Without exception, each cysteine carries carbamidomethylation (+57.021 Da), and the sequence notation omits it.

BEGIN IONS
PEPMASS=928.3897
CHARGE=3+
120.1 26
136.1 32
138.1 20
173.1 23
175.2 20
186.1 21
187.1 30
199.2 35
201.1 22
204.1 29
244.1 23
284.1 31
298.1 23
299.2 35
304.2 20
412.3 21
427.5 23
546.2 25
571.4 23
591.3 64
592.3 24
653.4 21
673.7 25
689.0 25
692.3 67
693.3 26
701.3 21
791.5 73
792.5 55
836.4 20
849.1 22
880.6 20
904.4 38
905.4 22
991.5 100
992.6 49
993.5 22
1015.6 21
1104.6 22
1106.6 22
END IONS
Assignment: unknown

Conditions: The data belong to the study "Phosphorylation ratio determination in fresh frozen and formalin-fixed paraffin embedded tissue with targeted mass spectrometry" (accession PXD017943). The sample was sourced from Homo sapiens. Conditions of this sample: material: fresh frozen brain tissue; clinical group: normal brain. MS/MS acquired on Orbitrap Fusion Lumos. Expect fragment mass errors of up to 0.5 m/z.